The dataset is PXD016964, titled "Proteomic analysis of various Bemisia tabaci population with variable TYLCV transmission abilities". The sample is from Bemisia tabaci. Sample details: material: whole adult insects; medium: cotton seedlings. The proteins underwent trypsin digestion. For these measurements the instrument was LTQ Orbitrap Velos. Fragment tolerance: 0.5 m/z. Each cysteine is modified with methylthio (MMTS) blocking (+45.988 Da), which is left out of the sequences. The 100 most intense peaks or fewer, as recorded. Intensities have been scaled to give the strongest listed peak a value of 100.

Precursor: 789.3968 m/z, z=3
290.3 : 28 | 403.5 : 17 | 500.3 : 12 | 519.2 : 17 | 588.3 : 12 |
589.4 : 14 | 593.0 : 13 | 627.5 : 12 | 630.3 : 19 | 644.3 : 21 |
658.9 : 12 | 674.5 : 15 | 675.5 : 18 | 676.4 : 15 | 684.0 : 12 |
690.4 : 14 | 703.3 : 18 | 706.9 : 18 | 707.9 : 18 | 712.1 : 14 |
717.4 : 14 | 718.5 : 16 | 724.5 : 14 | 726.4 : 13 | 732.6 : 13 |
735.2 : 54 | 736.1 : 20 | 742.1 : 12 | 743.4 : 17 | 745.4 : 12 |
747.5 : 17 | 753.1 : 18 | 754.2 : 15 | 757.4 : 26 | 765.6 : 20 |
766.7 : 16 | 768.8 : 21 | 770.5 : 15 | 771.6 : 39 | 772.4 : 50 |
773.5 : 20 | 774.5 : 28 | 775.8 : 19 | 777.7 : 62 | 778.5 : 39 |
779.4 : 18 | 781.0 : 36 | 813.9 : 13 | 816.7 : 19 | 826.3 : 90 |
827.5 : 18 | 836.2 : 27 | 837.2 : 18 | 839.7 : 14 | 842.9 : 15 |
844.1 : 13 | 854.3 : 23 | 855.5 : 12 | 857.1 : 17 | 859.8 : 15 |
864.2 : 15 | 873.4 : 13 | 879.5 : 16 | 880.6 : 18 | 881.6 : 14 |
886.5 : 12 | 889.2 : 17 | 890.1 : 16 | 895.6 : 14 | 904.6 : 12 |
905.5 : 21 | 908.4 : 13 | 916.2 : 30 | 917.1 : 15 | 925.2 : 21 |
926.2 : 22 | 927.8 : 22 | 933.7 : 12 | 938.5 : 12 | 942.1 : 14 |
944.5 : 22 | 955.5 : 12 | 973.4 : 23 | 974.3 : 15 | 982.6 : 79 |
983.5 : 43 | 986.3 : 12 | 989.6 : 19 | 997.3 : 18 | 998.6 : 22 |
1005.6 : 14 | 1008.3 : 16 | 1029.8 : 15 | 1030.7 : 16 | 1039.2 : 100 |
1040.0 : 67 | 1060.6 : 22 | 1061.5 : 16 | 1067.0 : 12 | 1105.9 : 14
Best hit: EVAAFAQFGSDLDAATQQLLN(deam)R
ID confidence: 90%
Other candidates: EVAAFAQFGSDLDAATQQ(deam)LLNR - 5%
Localization is not certain.
Chemical formula: C103H160N28O36
Backbone bonds with an ion: 10 of 21
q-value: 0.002
Taxon: Bemisia tabaci
Measured neutral mass: 2365.169 Da
Residues the ladder does not order: E1-F5, F8-A14, N21-R22
Annotated peaks (top candidate): 644.3 -> y5; 772.4 -> y6; 873.4 -> y7; 944.5 -> y8; 925.2 -> y17(2+); 589.4 -> b6; 717.4 -> b7; 712.1 -> b14(2+); 747.5 -> b15(2+); 926.2 -> b18(2+); 982.6 -> b19(2+); 1039.2 -> b20(2+); 998.6 -> y18(2+) or y9-17; 773.5 -> y6 iso1